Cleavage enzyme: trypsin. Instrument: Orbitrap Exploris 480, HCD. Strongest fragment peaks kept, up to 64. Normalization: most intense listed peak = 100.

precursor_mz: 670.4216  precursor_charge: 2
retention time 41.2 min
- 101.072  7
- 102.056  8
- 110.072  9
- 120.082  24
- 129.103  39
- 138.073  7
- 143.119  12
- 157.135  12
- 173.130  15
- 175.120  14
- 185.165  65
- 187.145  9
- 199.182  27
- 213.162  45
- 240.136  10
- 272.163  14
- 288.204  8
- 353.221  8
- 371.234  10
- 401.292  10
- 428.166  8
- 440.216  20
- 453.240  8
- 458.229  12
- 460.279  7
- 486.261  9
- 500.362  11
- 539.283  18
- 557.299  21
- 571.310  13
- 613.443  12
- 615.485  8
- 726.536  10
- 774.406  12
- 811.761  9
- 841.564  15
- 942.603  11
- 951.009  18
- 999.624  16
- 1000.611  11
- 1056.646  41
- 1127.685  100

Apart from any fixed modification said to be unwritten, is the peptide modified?
No, nothing to report.

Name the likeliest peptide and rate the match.
VLAGGTDLLVLLR [99%]

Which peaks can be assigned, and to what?
175.12: y1, 185.17: a2, 213.16: b2, 288.20: y2, 401.29: y3, 500.36: y4, 613.44: y5, 726.54: y6, 841.56: y7, 942.60: y8, 999.62: y9, 1056.65: y10, 1127.69: y11

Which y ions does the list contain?
y1, y2, y3, y4, y5, y6, y7, y8, y9, y10 and y11.